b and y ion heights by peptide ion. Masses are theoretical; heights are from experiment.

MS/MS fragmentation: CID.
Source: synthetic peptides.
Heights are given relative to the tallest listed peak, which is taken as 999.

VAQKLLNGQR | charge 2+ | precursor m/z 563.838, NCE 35
171.113|24 [b2]  175.119|38 [y1]  294.167|4 [y5 2+]
299.171|134 [b3]  303.178|30 [y2]  327.221|4 [b6 2+]
350.709|3 [y6 2+]  360.199|160 [y3]  384.242|4 [b7 2+]
412.753|11 [b8 2+]  414.756|138 [y7 2+]  427.266|121 [b4]
474.242|389 [y4]  476.782|36 [b9 2+]  478.785|263 [y8 2+]
514.304|461 [y9 2+]  540.350|305 [b5]  587.326|786 [y5]
653.434|166 [b6]  700.410|999 [y6]  767.477|70 [b7]
824.499|15 [b8]  828.505|441 [y7]  952.557|48 [b9]
956.564|63 [y8]  1027.601|5 [y9]

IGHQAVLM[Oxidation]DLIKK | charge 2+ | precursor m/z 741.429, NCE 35
275.208|95 [y2]  308.172|125 [b3]  360.214|25 [b7 2+]
382.223|31 [y6 2+]  388.292|235 [y3]  436.230|213 [b4]
488.299|38 [y8 2+]  491.245|115 [b9 2+]  501.376|194 [y4]
507.267|228 [b5]  587.847|35 [y10 2+]  604.329|43 [b11 2+]
606.336|315 [b6]  616.403|99 [y5]  656.376|999 [y11 2+]
668.376|204 [b12 2+]  684.887|145 [y12 2+]  719.420|764 [b7]
763.438|107 [y6]  866.455|120 [b8]  876.522|377 [y7]
975.591|234 [y8]  981.482|147 [b9]  1046.628|440 [y9]
1094.566|189 [b10]  1174.686|180 [y10]  1207.650|386 [b11]
1335.745|97 [b12]  1368.767|5 [y12]

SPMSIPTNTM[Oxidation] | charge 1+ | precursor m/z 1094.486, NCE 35
316.133|2 [b3]  381.144|13 [y3]  403.165|3 [b4]
482.192|7 [y4]  516.249|24 [b5]  579.244|999 [y5]
613.301|3 [b6]  692.328|39 [y6]  714.349|10 [b7]
779.360|26 [y7]  828.392|23 [b8]  910.401|16 [y8]
929.440|50 [b9]  1007.454|3 [y9]

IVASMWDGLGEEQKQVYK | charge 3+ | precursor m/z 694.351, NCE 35
205.126|1 [y3 2+]  213.160|54 [b2]  269.155|1 [y4 2+]
284.197|19 [b3]  310.176|4 [y2]  333.203|1 [y5 2+]
371.229|11 [b4]  397.232|2 [y6 2+]  409.245|4 [y3]
502.269|22 [b5]  526.275|5 [y8 2+]  537.303|4 [y4]
554.785|9 [y9 2+]  611.327|6 [y10 2+]  639.838|34 [y11 2+]
665.398|10 [y5]  688.349|1 [b6]  697.352|1 [y12 2+]
790.391|256 [y13 2+]  793.457|7 [y6]  803.376|13 [b7]
836.904|2 [b15 2+]  855.911|117 [y14 2+]  860.397|3 [b8]
886.438|4 [b16 2+]  899.427|271 [y15 2+]  922.499|2 [y7]
934.946|999 [y16 2+]  967.969|3 [b17 2+]  973.481|3 [b9]
984.480|107 [y17 2+]  1030.503|2 [b10]  1051.542|1 [y8]
1108.563|2 [y9]  1159.545|1 [b11]  1221.647|1 [y10]
1278.669|5 [y11]  1288.588|1 [b12]  1393.696|1 [y12]
1416.646|1 [b13]

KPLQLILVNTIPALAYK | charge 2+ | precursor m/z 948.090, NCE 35
310.176|74 [y2]  339.239|134 [b3]  381.213|78 [y3]
438.763|7 [y8 2+]  453.313|13 [b8 2+]  467.298|31 [b4]
510.334|7 [b9 2+]  545.319|12 [y10 2+]  565.334|94 [y5]
580.382|211 [b5]  617.400|15 [b11 2+]  658.403|41 [y12 2+]
662.387|999 [y6]  665.926|19 [b12 2+]  693.466|341 [b6]
701.445|15 [b13 2+]  714.945|6 [y13 2+]  757.987|47 [b14 2+]
775.471|223 [y7]  793.506|59 [b15 2+]  806.550|299 [b7]
835.516|48 [y15 2+]  875.037|61 [b16 2+]  876.519|160 [y8]
884.043|134 [y16 2+]  905.618|628 [b8]  990.562|585 [y9]
1019.661|109 [b9]  1089.630|595 [y10]  1120.709|191 [b10]
1202.714|741 [y11]  1233.793|931 [b11]  1315.798|381 [y12]
1330.846|14 [b12]  1401.883|99 [b13]  1428.882|149 [y13]
1514.967|191 [b14]  1556.941|331 [y14]  1586.004|261 [b15]
1670.025|18 [y15]

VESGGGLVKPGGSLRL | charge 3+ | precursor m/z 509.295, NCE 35
201.147|73 [y3 2+]  229.118|138 [b2]  273.174|1 [y5 2+]
288.203|1 [y2]  301.685|1 [y6 2+]  316.150|15 [b3]
350.211|66 [y7 2+]  373.172|6 [b4]  401.287|1 [y3]
414.235|43 [b9 2+]  414.259|43 [y8 2+]  430.193|5 [b5]
462.761|2 [b10 2+]  463.793|61 [y9 2+]  487.215|3 [b6]
488.319|2 [y4]  491.272|8 [b11 2+]  520.335|14 [y10 2+]
545.341|3 [y5]  548.846|40 [y11 2+]  577.356|51 [y12 2+]
600.299|13 [b7]  602.362|6 [y6]  605.867|49 [y13 2+]
649.383|999 [y14 2+]  699.367|65 [b8]  699.415|65 [y7]
713.904|72 [y15 2+]  827.462|16 [b9]  827.510|16 [y8]
981.536|1 [b11]

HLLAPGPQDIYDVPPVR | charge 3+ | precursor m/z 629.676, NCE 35
218.139|1 [b4 2+]  234.650|39 [y4 2+]  251.150|6 [b2]
274.187|2 [y2]  284.184|7 [y5 2+]  295.176|1 [b6 2+]
343.703|1 [b7 2+]  364.234|10 [b3]  371.240|15 [y3]
407.732|6 [b8 2+]  423.229|24 [y7 2+]  435.271|66 [b4]
465.246|68 [b9 2+]  468.293|457 [y4]  479.771|13 [y8 2+]
521.788|191 [b10 2+]  532.324|5 [b5]  537.285|7 [y9 2+]
567.361|122 [y5]  589.346|25 [b6]  601.314|48 [y10 2+]
603.319|191 [b11 2+]  649.841|6 [y11 2+]  660.833|48 [b12 2+]
678.351|3 [y12 2+]  682.388|115 [y6]  686.398|3 [b7]
710.367|999 [b13 2+]  726.878|51 [y13 2+]  758.893|28 [b14 2+]
762.396|10 [y14 2+]  807.420|5 [b15 2+]  814.457|13 [b8]
818.938|6 [y15 2+]  845.452|201 [y7]  856.954|246 [b16 2+]
875.480|1 [y16 2+]  929.484|64 [b9]  958.536|9 [y8]
1042.568|29 [b10]  1073.563|6 [y9]  1205.631|1 [b11]
1320.658|6 [b12]  1419.727|18 [b13]